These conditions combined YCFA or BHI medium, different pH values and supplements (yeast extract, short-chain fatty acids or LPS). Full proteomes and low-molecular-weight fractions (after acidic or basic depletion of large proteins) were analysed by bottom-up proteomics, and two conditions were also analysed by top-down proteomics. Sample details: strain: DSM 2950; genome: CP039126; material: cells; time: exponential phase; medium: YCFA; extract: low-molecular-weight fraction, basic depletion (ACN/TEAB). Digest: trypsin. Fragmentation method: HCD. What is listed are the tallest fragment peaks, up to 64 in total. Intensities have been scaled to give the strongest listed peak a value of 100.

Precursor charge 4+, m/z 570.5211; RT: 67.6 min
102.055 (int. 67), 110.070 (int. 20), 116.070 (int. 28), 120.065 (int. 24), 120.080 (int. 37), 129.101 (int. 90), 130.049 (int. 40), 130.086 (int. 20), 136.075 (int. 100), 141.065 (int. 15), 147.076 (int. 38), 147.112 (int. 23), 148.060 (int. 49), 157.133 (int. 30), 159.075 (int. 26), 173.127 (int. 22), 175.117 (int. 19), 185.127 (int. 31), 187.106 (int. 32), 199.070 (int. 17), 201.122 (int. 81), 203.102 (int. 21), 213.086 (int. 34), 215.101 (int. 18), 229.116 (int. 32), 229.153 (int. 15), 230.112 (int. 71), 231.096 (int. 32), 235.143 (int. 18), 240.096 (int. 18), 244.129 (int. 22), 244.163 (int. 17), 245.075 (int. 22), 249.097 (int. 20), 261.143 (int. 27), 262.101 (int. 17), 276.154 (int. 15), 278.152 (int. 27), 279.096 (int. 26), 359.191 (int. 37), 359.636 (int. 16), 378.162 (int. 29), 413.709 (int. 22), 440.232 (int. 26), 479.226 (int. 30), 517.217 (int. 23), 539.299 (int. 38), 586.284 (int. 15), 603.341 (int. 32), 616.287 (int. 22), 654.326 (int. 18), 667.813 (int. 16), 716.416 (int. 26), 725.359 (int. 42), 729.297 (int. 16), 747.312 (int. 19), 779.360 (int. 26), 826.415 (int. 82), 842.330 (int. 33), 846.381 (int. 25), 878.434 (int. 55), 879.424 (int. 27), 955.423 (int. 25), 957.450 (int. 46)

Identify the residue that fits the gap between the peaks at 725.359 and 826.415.
For a gap of 101.056, the match is threonine (T), with residue mass 101.048.

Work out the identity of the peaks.
175.117  y1 +R
440.232  y3 +HQ
539.299  y4 +V
654.326  y5 +D
725.359  y6 +A
826.415  y7 +T
413.709  y7++
957.450  y8 +M
479.226  y8++
586.284  y10++ +DV
667.813  y11++ +Y
231.096  b2 +TE
359.191  b3 +K
747.312  b7
846.381  b8 +V
213.086  b2-H2O
729.297  b7-H2O
203.102  a2
244.129  internal GSV
378.162  internal VYD
102.055  immonium E
110.070  immonium H
136.075  immonium Y

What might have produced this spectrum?
TEKEDGSVVYDVMTADVHQR (confidence 0.99)

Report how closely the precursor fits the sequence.
The calculated m/z is 570.5207, so the error is +0.8 ppm.

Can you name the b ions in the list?
b2, b3, b7 and b8.

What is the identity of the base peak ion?
m/z 136.075, ion immonium Y, the immonium ion of tyrosine.

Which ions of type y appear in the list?
y1, y3, y4, y5, y6, y7, y8, y10 and y11.